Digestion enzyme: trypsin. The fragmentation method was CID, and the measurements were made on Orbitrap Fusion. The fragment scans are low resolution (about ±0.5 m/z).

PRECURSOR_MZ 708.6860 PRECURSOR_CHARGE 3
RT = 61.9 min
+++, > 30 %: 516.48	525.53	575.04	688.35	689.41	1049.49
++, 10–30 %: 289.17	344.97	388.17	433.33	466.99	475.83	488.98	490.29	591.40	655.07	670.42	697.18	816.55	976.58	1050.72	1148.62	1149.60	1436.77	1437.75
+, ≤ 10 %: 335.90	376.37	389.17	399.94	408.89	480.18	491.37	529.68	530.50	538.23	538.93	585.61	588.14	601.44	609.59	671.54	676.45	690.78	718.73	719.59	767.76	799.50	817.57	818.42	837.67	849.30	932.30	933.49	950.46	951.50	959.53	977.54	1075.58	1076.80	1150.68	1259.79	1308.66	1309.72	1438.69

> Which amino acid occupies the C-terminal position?
K = lysine.

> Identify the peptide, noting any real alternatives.
(tmt)-C(cam)GNC(cam)QTVVC(cam)QPTGGK(tmt), confident, 99%

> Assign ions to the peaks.
376.37 -> y1 +K(tmt), 433.33 -> y2 +G, 490.29 -> y3 +G, 591.40 -> y4 +T, 688.35 -> y5 +P, 344.97 -> y5^2, 816.55 -> y6 +Q, 408.89 -> y6^2, 976.58 -> y7 +C(cam), 488.98 -> y7^2, 1075.58 -> y8 +V, 538.23 -> y8^2, 588.14 -> y9^2 +V, 849.30 -> b5, 950.46 -> b6 +T, 475.83 -> b6^2, 1049.49 -> b7 +V, 525.53 -> b7^2, 1148.62 -> b8 +V, 575.04 -> b8^2, 1308.66 -> b9 +C(cam), 655.07 -> b9^2, 1436.77 -> b10 +Q, 670.42 -> y5-H2O, 799.50 -> y6-NH3, 959.53 -> y7-NH3, 933.49 -> b6-NH3, 516.48 -> b7-H2O^2, 837.67 -> b13-H2O^2, 491.37 -> y3 M+1, 671.54 -> y5-H2O M+1, 689.41 -> y5 M+1, 817.57 -> y6 M+1, 951.50 -> b6 M+1, 977.54 -> y7 M+1

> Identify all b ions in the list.
b5, b6, b7, b8, b9 and b10.

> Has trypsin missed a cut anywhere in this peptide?
Zero.